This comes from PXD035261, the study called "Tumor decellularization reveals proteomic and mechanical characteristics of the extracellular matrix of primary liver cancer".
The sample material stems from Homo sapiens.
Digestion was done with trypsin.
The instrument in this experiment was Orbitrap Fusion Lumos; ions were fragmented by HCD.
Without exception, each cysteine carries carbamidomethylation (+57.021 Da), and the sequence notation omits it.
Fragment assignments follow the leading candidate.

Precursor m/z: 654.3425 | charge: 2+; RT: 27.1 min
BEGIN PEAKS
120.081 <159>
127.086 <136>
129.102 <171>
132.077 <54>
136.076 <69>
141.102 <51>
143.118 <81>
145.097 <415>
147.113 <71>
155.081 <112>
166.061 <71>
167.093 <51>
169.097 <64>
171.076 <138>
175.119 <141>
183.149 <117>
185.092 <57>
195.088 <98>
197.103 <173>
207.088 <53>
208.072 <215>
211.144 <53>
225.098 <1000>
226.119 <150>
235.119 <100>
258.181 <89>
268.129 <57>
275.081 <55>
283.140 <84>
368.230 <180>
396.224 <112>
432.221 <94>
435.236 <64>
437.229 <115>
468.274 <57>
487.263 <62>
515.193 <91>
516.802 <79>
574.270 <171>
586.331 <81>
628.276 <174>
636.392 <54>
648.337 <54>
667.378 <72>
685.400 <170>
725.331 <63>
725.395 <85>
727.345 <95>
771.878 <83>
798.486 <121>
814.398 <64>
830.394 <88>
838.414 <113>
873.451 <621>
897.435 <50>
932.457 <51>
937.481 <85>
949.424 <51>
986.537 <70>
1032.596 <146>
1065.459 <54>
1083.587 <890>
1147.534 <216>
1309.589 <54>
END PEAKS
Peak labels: 147.11: y1 +K; 648.34: y5; 873.45: y7 +PQ; 437.23: y7^2; 986.54: y8 +L; 1083.59: y9 +P; 225.10: b2 +SH; 435.24: b4 +PL; 949.42: b8; 129.10: y1-H2O; 207.09: b2-H2O; 197.10: a2; 515.19: int. PQCE; 628.28: int. PQCEI; 725.33: int. PLPQCE; 727.35: int. PQCEIV
Proposed peptides:
1) SHPLPQCEIVK [firm, 99%]
Mods: only the fixed ones; Calculated mass: 1306.6704 Da; Precursor error: +0.1 ppm; Bonds covered: 6 of 10; Protein's organism: Homo sapiens; Observed mass: 1306.670 Da